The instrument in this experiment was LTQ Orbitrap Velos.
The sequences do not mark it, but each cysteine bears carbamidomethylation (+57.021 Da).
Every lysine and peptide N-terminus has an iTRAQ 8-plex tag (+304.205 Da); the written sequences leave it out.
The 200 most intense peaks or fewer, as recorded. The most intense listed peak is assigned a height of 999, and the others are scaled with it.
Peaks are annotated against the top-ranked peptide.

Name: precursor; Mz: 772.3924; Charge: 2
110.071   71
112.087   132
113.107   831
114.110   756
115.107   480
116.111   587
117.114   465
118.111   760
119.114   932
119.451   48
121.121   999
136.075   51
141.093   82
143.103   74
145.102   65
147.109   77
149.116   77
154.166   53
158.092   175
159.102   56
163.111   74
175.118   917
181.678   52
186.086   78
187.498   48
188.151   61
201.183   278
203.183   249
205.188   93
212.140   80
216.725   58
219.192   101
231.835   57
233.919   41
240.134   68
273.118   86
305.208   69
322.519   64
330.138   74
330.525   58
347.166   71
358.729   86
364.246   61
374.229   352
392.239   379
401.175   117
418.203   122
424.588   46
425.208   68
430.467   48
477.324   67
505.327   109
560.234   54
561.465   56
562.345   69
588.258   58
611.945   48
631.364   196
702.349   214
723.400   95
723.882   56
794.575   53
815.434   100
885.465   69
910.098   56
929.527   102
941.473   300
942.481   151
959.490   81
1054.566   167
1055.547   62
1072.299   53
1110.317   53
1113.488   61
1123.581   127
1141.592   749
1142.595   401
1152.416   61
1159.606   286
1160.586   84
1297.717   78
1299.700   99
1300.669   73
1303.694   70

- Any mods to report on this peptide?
  Yes, modified as follows: phosphorylation on S4.

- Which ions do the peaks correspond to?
  112.087 [imm(R-NH3)]; 113.107 [reporter]; 114.110 [reporter]; 115.107 [reporter]; 116.111 [reporter]; 117.114 [reporter]; 118.111 [reporter]; 119.114 [reporter]; 121.121 [reporter]; 158.092 [y1-NH3]; 175.118 [y1]; 273.118 [y2-NH3]; 305.208 [cleaved tag]; 330.138 [y3-NH3]; 347.166 [y3]; 364.246 [a1]; 392.239 [b1]; 401.175 [y4-NH3]; 418.203 [y4]; 505.327 [b2]; 562.345 [b3]; 631.364 [b4-H3PO4]; 702.349 [y7]; 723.400 [precursor-H3PO4²⁺]; 815.434 [y8]; 929.527 [b7-H3PO4]; 941.473 [y10-H3PO4]; 942.481 [y10-H3PO4 isotope]; 1054.566 [y11-H3PO4]

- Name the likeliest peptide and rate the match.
  1. SIGS(+79.97)IGQVAGDR (0.99)

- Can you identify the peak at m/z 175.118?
  The signal at m/z 175.118 is annotated y1: the last residue (R), charge 1+.

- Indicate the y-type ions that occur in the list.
  y1, y3, y4, y7 and y8.

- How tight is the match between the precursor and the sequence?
  Expected m/z 772.3928; deviation -0.5 ppm.

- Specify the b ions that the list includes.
  b1, b2 and b3.